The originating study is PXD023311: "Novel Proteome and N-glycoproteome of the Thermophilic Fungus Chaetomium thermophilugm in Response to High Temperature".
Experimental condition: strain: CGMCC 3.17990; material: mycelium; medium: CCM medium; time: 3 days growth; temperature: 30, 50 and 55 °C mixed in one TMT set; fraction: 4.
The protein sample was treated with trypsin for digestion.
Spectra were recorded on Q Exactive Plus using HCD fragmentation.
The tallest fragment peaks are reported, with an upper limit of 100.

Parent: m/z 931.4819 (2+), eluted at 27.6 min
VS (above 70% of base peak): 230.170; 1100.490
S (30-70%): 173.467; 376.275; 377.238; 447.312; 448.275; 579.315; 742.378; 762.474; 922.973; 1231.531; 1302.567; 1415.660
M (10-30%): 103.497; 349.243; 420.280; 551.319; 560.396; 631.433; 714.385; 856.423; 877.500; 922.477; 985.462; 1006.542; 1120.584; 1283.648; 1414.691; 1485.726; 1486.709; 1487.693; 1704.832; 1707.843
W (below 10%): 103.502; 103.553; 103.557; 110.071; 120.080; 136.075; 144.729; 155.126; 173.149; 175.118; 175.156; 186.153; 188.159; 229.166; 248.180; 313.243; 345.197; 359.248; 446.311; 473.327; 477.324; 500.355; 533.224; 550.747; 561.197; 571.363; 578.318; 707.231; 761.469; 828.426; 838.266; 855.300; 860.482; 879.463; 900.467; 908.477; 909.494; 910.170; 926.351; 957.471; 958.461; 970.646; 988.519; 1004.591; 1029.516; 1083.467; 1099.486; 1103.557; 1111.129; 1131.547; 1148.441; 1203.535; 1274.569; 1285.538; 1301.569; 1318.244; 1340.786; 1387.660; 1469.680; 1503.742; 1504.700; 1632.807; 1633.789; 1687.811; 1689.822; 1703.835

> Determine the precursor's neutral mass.
1860.949 Da, found by subtracting 1.00728 from the m/z and multiplying the difference by 2.

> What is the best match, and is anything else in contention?
#1 (tmt)-FAMYNEDMAIAK(tmt) (99%)

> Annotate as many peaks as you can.
230.17 -> intact tag | 1100.49 -> b7 | 447.31 -> y2 | 448.28 -> b2 | 377.24 -> b1 | 579.32 -> b3 | 376.28 -> y1 | 1302.57 -> b9 | 762.47 -> y5 | 922.97 -> parent-NH3^2+ | 1415.66 -> b10 | 742.38 -> b4 | 1231.53 -> b8 | 560.40 -> y3 | 1120.58 -> y8 | 631.43 -> y4 | 1283.65 -> y9 | 349.24 -> a1 | 1485.73 -> y11 | 922.48 -> parent-H2O^2+ | 877.50 -> y6 | 1414.69 -> y10 | 985.46 -> b6 | 856.42 -> b5 | 1006.54 -> y7 | 420.28 -> a2 | 714.39 -> a4 | 551.32 -> a3 | 957.47 -> a6 | 1103.56 -> y8-NH3 | 1274.57 -> a9 | 828.43 -> a5 | 136.08 -> imm(Y) | 1387.66 -> a10 | 120.08 -> imm(F) | 1203.54 -> a8 | 1083.47 -> b7-NH3 | 359.25 -> y1-NH3 | 1285.54 -> b9-NH3

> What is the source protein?
alpha-amylase (CTHT_0020660, G0S3D9, Chaetomium thermophilum), residues 324 to 335.

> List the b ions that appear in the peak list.
b1, b2, b3, b4, b5, b6, b7, b8, b9 and b10.